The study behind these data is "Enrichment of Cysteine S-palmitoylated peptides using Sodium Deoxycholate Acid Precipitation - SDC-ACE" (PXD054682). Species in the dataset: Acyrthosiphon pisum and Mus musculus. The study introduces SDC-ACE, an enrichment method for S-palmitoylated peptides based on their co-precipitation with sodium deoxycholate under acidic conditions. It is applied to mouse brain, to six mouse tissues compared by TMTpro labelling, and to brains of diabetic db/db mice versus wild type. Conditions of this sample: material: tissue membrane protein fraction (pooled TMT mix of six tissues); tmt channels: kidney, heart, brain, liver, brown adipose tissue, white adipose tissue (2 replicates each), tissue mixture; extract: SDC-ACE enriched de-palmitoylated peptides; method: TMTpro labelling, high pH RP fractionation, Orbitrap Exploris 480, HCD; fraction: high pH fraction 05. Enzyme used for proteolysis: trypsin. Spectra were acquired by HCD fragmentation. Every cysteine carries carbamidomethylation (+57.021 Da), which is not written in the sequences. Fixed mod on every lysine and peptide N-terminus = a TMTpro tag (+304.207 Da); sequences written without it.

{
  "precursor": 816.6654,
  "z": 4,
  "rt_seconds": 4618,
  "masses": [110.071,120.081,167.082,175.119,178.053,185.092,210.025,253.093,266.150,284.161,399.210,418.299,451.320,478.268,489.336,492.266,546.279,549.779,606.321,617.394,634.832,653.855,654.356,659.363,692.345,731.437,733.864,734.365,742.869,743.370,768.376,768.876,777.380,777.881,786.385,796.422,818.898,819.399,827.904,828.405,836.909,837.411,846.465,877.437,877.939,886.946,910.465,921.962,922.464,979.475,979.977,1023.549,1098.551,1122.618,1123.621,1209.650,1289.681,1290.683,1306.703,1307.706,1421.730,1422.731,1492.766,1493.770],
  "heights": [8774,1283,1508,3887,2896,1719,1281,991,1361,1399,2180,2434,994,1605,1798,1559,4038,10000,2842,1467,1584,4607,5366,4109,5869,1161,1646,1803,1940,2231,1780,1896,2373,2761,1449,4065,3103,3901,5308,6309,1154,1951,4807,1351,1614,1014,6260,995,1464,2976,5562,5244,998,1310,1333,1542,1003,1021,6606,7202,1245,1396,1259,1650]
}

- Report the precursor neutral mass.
  3262.632 Da; that is (m/z − 1.00728) times 4.

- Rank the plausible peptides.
  IAQNDHDLGDTSTVADPSVINHLFSHR
Conf.: 99%

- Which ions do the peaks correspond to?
  b7++ = 549.779, immonium H = 110.071, y11 isotope = 1307.706, y11 = 1306.703, b13-H2O++ isotope = 828.405, y7 = 910.465, b10++ = 692.345, b16++ isotope = 979.977, y11++ isotope = 654.356, b13-H2O++ = 827.904, y8 = 1023.549, b5 = 846.465, y11++ = 653.855, y5 = 659.363, y6 = 796.422, y4 = 546.279, y1 = 175.119, b16++ = 979.475, b8++ = 606.321, b12-H2O++ isotope = 777.881, b1 = 418.299, b12-H2O++ = 777.380, b11++ isotope = 743.370, y3 = 399.210, b13++ isotope = 837.411, b11++ = 742.869, b11-H2O++ isotope = 734.365, b2 = 489.336, internal PS = 185.092, y13 isotope = 1493.770, b11-H2O++ = 733.864, b14-H2O++ isotope = 877.939, b9++ = 634.832, b6++ = 492.266, y10 = 1209.650, internal PS-H2O = 167.082, b3 = 617.394, b15++ isotope = 922.464, b12++ = 786.385, internal PSV = 284.161, y12 isotope = 1422.731, internal PSV-H2O = 266.150, b14-H2O++ = 877.437, y9 isotope = 1123.621, y9 = 1122.618, immonium F = 120.081, y13 = 1492.766, y12 = 1421.730, b4 = 731.437, b13++ = 836.909, y11-NH3 isotope = 1290.683, y11-NH3 = 1289.681, b7 = 1098.551, b15++ = 921.962, internal DH = 253.093

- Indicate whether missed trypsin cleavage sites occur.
  The peptide contains none.

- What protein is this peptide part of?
  Acetyl-coenzyme A synthetase, cytoplasmic (Acss2, Q9QXG4, Mus musculus), residues 670 to 696.